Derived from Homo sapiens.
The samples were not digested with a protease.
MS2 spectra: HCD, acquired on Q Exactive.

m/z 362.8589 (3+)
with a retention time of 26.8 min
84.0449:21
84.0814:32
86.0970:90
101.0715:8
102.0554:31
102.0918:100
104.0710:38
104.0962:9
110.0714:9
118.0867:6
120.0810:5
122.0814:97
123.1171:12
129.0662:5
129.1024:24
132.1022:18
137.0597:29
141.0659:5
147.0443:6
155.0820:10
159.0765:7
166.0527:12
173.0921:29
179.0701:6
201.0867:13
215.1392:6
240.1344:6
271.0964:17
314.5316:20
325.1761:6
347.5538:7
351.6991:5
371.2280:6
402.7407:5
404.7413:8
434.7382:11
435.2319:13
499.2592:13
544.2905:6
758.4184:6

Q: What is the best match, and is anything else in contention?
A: AEQTIKHLM(ox), probability 99%

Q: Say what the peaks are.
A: 84.0449 [Imm-E-H2O]; 84.0814 [Imm-K-NH3]; 86.0970 [Imm-L/I]; 101.0715 [Imm-Q]; 102.0554 [Imm-E]; 110.0714 [Imm-H]; 166.0527 [y1]; 173.0921 [a2]; 201.0867 [b2]; 215.1392 [y2-CH4SO]; 434.7382 [y7-H2O++]; 435.2319 [y7-NH3++]; 499.2592 [y8-H2O++]; 544.2905 [y4]; 758.4184 [y6]

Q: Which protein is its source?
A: Solute carrier family 12 member 6 (SLC12A6, Q9UHW9), residues 810 to 818.